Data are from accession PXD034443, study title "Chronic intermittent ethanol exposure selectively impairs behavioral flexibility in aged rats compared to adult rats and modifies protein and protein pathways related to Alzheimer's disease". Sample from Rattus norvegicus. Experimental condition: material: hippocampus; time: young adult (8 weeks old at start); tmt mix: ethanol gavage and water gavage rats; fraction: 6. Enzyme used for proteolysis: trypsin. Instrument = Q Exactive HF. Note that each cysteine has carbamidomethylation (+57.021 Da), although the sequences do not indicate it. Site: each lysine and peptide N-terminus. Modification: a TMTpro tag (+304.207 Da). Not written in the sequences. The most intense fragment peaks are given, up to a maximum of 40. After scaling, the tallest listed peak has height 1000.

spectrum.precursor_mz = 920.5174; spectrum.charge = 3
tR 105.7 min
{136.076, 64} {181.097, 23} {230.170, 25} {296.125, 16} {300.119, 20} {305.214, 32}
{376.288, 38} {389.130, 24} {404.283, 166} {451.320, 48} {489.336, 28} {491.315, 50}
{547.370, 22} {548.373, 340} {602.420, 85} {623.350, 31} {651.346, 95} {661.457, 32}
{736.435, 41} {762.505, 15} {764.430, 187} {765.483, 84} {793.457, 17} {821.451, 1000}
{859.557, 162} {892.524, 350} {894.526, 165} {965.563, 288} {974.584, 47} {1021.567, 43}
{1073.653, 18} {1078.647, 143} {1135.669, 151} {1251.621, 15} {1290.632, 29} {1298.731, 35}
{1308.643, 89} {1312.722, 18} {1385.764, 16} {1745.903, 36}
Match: ALLYEAIGYSETAVDPTLPK (confident)
PTMs: only the fixed ones; Theoretical neutral mass: 2758.5290 Da; Cleavages seen: 16 of 19; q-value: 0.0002; Residues whose order the peaks leave open: A1-L2, E11-A13
What each peak is:
{136.076, 64}(Imm-Y) {181.097, 23}(unknown) {230.170, 25}(unknown) {296.125, 16}(unknown) {300.119, 20}(unknown) {305.214, 32}(intact tag)
{376.288, 38}(unknown) {389.130, 24}(unknown) {404.283, 166}(unknown) {451.320, 48}(y1) {489.336, 28}(b2) {491.315, 50}(unknown)
{547.370, 22}(unknown) {548.373, 340}(y2) {602.420, 85}(b3) {623.350, 31}(unknown) {651.346, 95}(unknown) {661.457, 32}(y3)
{736.435, 41}(unknown) {762.505, 15}(y4) {764.430, 187}(unknown) {765.483, 84}(b4) {793.457, 17}(unknown) {821.451, 1000}(unknown)
{859.557, 162}(y5) {892.524, 350}(unknown) {894.526, 165}(b5) {965.563, 288}(b6) {974.584, 47}(y6) {1021.567, 43}(unknown)
{1073.653, 18}(y7) {1078.647, 143}(b7) {1135.669, 151}(b8) {1251.621, 15}(unknown) {1290.632, 29}(unknown) {1298.731, 35}(b9)
{1308.643, 89}(unknown) {1312.722, 18}(unknown) {1385.764, 16}(b10) {1745.903, 36}(unknown)